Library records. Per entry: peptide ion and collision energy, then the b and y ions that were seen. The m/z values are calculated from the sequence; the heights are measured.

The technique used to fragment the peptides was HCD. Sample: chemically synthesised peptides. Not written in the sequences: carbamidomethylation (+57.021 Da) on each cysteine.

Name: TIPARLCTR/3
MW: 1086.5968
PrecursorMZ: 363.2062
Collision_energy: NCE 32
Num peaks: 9
175.119 9 y1
215.139 4 b2
276.167 1 y2
353.195 3 y5++
388.713 14 y6++
406.726 1 b7++
436.197 2 y3
437.240 100 y7++
549.281 5 y4

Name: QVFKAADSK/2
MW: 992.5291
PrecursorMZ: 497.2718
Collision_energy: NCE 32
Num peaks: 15
147.113 37 y1
228.134 15 b2
234.145 100 y2
310.174 6 y6++
349.172 5 y3
383.708 8 y7++
420.209 11 y4
424.219 2 b8++
433.243 2 y8++
491.246 27 y5
619.341 14 y6
645.372 3 b6
760.399 12 b7
766.409 47 y7
847.431 5 b8

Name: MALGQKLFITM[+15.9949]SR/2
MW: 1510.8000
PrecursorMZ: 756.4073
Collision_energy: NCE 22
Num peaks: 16
175.119 22 y1
262.151 19 y2
501.249 42 b5
510.234 35 y4
598.826 33 y10++
623.318 30 y5
629.344 27 b6
655.368 87 y11++
690.887 18 y12++
742.428 58 b7
770.387 71 y6
883.471 100 y7
889.496 24 b8
1002.581 23 b9
1011.566 37 y8
1196.646 24 y10